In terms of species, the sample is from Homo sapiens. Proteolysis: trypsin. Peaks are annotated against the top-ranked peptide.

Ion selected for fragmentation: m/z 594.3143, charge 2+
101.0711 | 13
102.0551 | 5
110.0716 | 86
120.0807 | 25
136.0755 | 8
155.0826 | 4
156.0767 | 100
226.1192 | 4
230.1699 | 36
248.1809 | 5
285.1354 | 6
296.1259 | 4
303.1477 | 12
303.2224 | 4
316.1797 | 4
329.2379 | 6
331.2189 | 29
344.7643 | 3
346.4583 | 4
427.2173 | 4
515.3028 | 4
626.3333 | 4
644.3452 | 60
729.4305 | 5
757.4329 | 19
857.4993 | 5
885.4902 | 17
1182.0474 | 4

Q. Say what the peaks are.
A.
- 156.08: y1 +H
- 303.15: y2 +F
- 331.22: b1 +[+229.1629]-T
- 515.30: b3 +PS
- 644.35: b4 +E
- 757.43: b5 +I
- 885.49: b6 +Q
- 285.14: y2-H2O
- 626.33: b4-H2O
- 303.22: a1
- 857.50: a6
- 427.22: internal PSEI
- 101.07: Imm-Q
- 102.06: Imm-E
- 110.07: Imm-H
- 120.08: Imm-F
- 230.17: intact tag

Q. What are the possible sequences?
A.
#1 [+229.1629]-TPSEIQFH - high

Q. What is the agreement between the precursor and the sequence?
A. A theoretical m/z of 594.3165 puts the error at -3.8 ppm.

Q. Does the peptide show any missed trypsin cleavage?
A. Count: 0.

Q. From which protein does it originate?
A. Mitogen-activated protein kinase kinase kinase kinase 2 (MAP4K2, Q12851), residues 326 to 333.